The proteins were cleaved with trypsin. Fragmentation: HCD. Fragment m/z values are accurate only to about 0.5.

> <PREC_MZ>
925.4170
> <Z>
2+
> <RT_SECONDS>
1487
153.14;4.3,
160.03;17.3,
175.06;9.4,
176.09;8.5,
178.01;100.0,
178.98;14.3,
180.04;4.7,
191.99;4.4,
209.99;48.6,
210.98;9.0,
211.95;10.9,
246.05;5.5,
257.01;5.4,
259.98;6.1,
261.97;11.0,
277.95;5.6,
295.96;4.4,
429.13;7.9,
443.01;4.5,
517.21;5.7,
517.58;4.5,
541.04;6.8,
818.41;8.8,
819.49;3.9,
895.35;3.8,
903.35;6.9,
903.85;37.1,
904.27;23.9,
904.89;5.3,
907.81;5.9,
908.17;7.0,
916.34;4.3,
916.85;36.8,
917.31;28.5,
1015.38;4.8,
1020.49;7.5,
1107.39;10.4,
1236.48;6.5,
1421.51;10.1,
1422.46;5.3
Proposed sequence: (+43.01)-GRGDGQESSDTAETVAAR, probability 0.85; alternatively something else, probability 0.15
Elemental formula: C70H116N26O33 | Theoretical neutral mass: 1848.8198 Da | Bond coverage: 10 of 17 | Precursor neutral mass: 1848.819 Da | Stretches of unproven order: G1-R2, G3-D4, G5-Q6, T11-E13, T14-A16
Fragment annotation:
ion	m/z
p-H2O 2+	916.85
b9	917.31
y11	1107.39
y14	1421.51
y1	175.06
y8	818.41
b4	429.13
y10	1020.49
y12	1236.48
y5	517.21
y2	246.05
b2	257.01
y14 iso1	1422.46
b10-NH3	1015.38
b3-H2O	295.96
y8 iso1	819.49